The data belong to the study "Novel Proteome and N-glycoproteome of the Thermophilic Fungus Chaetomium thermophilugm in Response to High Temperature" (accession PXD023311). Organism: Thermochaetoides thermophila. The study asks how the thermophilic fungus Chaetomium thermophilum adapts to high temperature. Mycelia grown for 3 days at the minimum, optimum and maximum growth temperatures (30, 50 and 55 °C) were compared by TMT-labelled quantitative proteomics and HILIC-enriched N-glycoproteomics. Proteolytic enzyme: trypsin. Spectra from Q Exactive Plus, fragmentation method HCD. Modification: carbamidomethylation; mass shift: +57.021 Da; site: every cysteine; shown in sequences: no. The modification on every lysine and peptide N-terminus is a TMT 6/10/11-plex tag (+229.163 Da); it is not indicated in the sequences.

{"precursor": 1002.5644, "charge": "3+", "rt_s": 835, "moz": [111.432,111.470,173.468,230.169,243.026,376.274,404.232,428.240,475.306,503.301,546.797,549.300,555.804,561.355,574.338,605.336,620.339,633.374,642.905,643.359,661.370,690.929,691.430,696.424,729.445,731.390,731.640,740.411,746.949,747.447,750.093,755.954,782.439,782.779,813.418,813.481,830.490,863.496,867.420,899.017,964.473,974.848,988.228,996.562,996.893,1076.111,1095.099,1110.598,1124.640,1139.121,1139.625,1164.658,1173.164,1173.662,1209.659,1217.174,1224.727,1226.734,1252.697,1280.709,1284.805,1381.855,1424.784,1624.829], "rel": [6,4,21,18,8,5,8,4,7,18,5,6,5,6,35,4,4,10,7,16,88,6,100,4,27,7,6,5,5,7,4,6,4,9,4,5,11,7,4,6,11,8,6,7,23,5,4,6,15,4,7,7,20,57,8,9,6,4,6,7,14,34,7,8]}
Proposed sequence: SSVASPPPSAVATNEPPKTPAGQK, probability 0.99
Formula: C124[13C]12H224N31[15N]3O41
Precursor error: -2.9 ppm
Explained intensity: 71%
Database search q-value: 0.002
From protein: Small ribosomal subunit protein uS10m (CTHT_0022500, G0S4E2)
Protein positions: 109-132
Neutral mass: 3004.671 Da
Stretches of unproven order: S1-S2, P8-A10, T13-N14, P17-K18, P20-A21, G22-Q23
Assignments: whole tag = 230.169; y1 = 376.274; b2 = 404.232; a3 = 475.306; b3 = 503.301; internal PPPSAV = 549.300; y3 = 561.355; b4 = 574.338; a5 = 633.374; y8^2+ = 642.905; b5-18 = 643.359; b5 = 661.370; y9^2+ = 691.430; y5 = 729.445; b6-18 = 740.411; y10-18^2+ = 746.949; y10-18^2+ isotope = 747.447; y10^2+ = 755.954; y6 = 830.490; y12^2+ = 863.496; y13^2+ = 899.017; prec-18^3+ = 996.562; prec-17^3+ = 996.893; y17^2+ = 1076.111; b10 = 1110.598; y18^2+ = 1124.640; b19^2+ = 1139.121; b19^2+ isotope = 1139.625; y19-17^2+ = 1164.658; y19^2+ = 1173.164; b11 = 1209.659; b12 = 1280.709; y8 = 1284.805; y9 = 1381.855; b15 = 1624.829